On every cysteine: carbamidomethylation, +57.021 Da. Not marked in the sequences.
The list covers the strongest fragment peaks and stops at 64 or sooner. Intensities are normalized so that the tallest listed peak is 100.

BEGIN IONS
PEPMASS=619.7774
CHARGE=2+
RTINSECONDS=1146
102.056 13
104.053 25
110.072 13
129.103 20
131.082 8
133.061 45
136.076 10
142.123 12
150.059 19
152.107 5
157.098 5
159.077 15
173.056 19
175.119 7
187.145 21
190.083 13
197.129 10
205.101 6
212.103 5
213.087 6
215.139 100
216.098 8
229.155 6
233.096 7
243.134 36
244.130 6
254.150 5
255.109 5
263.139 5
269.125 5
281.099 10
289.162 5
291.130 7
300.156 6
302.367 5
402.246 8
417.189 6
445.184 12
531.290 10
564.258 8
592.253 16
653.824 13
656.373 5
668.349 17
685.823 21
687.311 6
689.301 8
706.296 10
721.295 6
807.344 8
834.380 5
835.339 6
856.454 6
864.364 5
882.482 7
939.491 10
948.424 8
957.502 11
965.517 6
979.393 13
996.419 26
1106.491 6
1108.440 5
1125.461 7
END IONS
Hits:
  LEGSYHFNTGN [firm]
Calculated monoisotopic mass: 1237.5364 Da
Mass error: +3.1 ppm
Matched intensity: 51%
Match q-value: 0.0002
Matched peaks:
102.056 imm. E
110.072 imm. H
131.082 int TG-CO
133.061 y1
136.076 imm. Y
159.077 int TG
173.056 y2-NH3
190.083 y2
215.139 a2
216.098 int NT
243.134 b2
291.130 y3
300.156 b3
445.184 int GSYH
687.311 b6
689.301 y6
834.380 b7
835.339 y7-NH3
948.424 b8
979.393 y9-NH3
996.419 y9
1106.491 b10
1108.440 y10-NH3
1125.461 y10

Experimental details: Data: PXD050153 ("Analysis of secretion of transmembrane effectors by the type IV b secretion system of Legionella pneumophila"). Species sampled: Legionella pneumophila. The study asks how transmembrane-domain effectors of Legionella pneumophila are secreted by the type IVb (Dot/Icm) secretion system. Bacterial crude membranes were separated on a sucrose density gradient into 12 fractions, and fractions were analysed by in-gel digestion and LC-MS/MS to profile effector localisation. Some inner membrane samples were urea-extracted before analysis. Sucrose gradient membrane fractionation into 12 fractions, optional 8 M urea extraction, SDS-PAGE, in-gel trypsin/chymotrypsin digestion; Easy-nLC 1200 reversed phase 57 or 87 min gradient, Q Exactive HF data-dependent HCD. Proteins were cut into peptides with trypsin. The fragmentation method was HCD.